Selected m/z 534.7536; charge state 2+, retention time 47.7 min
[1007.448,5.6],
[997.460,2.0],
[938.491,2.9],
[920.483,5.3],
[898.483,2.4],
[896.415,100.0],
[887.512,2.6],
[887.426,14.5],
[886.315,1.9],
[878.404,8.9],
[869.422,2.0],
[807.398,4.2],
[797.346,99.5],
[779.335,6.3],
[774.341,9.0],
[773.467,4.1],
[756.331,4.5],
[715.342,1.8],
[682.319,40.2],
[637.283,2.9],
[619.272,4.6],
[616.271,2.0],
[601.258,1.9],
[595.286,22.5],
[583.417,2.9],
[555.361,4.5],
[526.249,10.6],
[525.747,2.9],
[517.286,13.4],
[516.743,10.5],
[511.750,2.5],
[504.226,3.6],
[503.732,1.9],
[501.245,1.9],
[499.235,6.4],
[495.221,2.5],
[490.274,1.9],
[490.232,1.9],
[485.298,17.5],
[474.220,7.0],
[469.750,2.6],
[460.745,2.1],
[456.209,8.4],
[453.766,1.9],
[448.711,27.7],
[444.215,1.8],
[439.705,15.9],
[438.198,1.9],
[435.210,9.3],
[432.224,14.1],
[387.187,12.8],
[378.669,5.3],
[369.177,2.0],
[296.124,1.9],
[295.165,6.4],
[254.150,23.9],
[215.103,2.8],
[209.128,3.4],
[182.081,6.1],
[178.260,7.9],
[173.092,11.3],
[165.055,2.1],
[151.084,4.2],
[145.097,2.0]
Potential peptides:
- ATVDSYHLY	99%
Modifications: none; Formula: C49H69N11O16; Precursor mass error: +0.3 ppm; Matched intensity: 78%; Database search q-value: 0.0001; Neutral mass: 1067.493 Da; Order not shown by the fragments: none
Peak assignments:
- y7, 896.415
- y6, 797.346
- y5, 682.319
- y7^2+, 448.711
- b3-H2O, 254.150
- y4, 595.286
- y7-H2O^2+, 439.705
- b8, 887.426
- y3, 432.224
- b4, 387.187
- b2, 173.092
- b8-H2O^2+, 435.210
- b7, 774.341
- y7-H2O, 878.404
- b5-H2O, 456.209
- b5, 474.220
- y2, 295.165
- y8^2+, 499.235
- y6-H2O, 779.335
- y1, 182.081
- b7-H2O^2+, 378.669
- b6-H2O, 619.272
- b7-H2O, 756.331
- precursor-H2O^2+, 525.747
- b6, 637.283
- int VD, 215.103
- y8, 997.460
- a2, 145.097
- b8-H2O, 869.422
- b4-H2O, 369.177
- y8-H2O^2+, 490.232
- int SYHL, 501.245
- b8^2+, 444.215

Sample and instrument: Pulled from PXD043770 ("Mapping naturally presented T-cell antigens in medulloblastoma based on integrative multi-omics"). The origin of the sample is Homo sapiens. Sample conditions: material: brain tumor tissue; clinical group: medulloblastoma; extract: HLA class I immunoprecipitation (W6/32). Proteolytic digestion was not part of the sample preparation. Note that the data were acquired on Orbitrap Fusion Lumos with CID fragmentation.